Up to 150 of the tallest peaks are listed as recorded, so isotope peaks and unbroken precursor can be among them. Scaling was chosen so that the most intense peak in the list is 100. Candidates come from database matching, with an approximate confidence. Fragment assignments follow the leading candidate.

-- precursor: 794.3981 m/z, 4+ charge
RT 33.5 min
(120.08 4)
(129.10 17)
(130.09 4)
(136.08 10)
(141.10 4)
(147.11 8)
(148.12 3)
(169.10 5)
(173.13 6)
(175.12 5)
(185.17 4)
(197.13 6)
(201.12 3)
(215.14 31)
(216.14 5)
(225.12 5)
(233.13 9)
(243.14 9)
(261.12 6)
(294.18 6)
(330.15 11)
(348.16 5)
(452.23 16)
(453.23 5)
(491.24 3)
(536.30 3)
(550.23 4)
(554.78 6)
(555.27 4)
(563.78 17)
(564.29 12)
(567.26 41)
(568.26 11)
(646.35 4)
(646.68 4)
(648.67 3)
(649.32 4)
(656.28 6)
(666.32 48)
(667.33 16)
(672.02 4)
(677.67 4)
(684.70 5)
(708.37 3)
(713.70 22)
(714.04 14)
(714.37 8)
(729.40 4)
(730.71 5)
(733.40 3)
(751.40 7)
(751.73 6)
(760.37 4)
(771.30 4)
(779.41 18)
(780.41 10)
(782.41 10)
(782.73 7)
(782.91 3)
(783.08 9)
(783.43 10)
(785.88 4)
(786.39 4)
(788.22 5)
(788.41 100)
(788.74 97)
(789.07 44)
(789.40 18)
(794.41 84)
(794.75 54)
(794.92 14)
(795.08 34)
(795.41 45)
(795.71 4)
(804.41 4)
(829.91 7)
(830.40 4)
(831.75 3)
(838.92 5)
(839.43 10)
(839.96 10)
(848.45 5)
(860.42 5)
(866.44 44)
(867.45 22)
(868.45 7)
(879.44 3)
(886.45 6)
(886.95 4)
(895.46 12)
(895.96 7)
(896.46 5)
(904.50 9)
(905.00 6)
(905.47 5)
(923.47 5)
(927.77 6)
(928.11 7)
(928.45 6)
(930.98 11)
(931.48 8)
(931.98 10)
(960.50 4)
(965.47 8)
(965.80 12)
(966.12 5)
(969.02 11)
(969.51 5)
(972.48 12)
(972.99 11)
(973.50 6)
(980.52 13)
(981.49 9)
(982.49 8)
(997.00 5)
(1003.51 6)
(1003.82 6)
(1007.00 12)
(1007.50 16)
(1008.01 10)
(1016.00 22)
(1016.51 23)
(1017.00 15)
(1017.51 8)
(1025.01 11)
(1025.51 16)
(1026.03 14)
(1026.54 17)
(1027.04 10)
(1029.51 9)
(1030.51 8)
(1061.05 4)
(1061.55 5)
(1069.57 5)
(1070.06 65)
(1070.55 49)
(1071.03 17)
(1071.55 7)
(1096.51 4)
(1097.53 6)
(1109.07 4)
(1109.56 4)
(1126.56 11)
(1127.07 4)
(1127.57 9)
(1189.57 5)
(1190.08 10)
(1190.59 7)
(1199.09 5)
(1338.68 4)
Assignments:
175.12: y1
452.23: y3
567.26: y4
666.32: y5
779.41: y6
866.44: y7
1029.51: y8
1126.56: y9
563.78: y9^2+
656.28: b5
771.30: b6
838.92: b15^2+
895.46: b16^2+
930.98: b17^2+
981.49: b18^2+
1025.01: b19^2+
550.23: y4-NH3
554.78: y9-H2O^2+
649.32: y11-NH3^2+
829.91: b15-H2O^2+
830.40: b15-NH3^2+
886.45: b16-H2O^2+
972.48: b18-H2O^2+
1016.00: b19-H2O^2+
1189.57: b22-H2O^2+
1190.08: b22-NH3^2+
330.15: internal SPY-H2O
348.16: internal SPY
136.08: imm(Y)
453.23: y3 isotope
555.27: y9-H2O^2+ isotope
568.26: y4 isotope
667.33: y5 isotope
780.41: y6 isotope
867.45: y7 isotope
868.45: y7 2nd isotope
886.95: b16-H2O^2+ isotope
895.96: b16^2+ isotope
896.46: b16^2+ 2nd isotope
931.48: b17^2+ isotope
931.98: b17^2+ 2nd isotope
972.99: b18-H2O^2+ isotope
973.50: b18-H2O^2+ 2nd isotope
1016.51: b19-H2O^2+ isotope
1025.51: b19^2+ isotope
1030.51: y8 isotope
1127.57: y9 isotope
ID: IHM[+15.9949]EEDAGKLIHQGTIATSPYSLVDYNR (99%)
Chemical formula: C138H216N38O46S
Theoretical neutral mass: 3173.5452 Da
Precursor error: +5.7 ppm
Explained intensity: 31%
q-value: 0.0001
Protein match: Aspartyl/glutamyl-tRNA(Asn/Gln) amidotransferase subunit B (gatB, A0A1M6ITQ7)
Measured neutral mass: 3173.563 Da
Residues the ladder does not order: I1-E5, A7-T15, Y26-N27

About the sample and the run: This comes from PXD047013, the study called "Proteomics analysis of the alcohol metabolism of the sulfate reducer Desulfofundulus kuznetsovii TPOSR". This sample is of Desulfofundulus sp. TPOSR origin. Cell pellets sonicated in Tris-HCl, reduced (DTT), denatured (urea), alkylated (acrylamide), protein aggregation capture on magnetic beads, trypsin digestion, C8 cleanup; nanoLC C18 50 min gradient, Orbitrap Exploris 480 MS/MS, label-free quantification. Sample details: strain: TPOSR (DSM 110707); genome: GCF_011393055.1; material: cells; treatment: lactate (20 mM) as electron donor; time: mid-exponential phase. Proteins were cut into peptides with trypsin. How were the spectra acquired? On Orbitrap Exploris 480, using HCD.